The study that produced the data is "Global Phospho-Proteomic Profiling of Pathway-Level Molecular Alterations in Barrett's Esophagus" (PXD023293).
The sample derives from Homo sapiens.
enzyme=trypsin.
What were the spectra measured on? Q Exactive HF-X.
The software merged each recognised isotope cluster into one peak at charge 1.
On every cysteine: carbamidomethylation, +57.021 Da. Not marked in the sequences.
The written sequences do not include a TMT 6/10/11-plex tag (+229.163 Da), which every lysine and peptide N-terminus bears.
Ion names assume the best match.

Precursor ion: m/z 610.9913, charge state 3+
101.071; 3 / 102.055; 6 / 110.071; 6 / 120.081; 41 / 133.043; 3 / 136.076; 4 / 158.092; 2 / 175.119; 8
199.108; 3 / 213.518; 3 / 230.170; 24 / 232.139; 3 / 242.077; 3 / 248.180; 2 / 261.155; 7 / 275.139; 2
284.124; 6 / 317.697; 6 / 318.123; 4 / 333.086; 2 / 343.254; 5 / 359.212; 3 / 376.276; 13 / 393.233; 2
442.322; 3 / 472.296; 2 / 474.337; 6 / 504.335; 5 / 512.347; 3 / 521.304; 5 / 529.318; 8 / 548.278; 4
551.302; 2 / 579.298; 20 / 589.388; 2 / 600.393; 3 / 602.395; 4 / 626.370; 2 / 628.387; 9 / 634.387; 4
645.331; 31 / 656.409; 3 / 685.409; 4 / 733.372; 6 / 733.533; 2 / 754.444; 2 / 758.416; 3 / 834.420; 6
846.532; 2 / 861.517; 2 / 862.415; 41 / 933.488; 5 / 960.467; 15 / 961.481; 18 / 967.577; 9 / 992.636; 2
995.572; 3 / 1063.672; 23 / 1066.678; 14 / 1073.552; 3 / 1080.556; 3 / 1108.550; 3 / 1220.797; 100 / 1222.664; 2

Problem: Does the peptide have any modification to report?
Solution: No, nothing to report.

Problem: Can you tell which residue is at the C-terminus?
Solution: R, arginine.

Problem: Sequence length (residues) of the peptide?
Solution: It contains 15 residues.

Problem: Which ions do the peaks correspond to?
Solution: y1 +R 175.12 | y2 +G 232.14 | y5 +SQT 548.28 | y6 +P 645.33 | y7 +L 758.42 | b1 +E 359.21 | b2 +I 472.30 | b3 +G 529.32 | b4 +V 628.39 | b5 +G 685.41 | b7 +CD 960.47 | b8 +L 1073.55 | y1-NH3 158.09 | a4 600.39 | immonium Q 101.07 | immonium E 102.06 | immonium C(cam) 133.04 | cleaved tag 230.17

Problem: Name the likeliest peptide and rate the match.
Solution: EIGVGCDLLPSQTGR
Certainty: 99%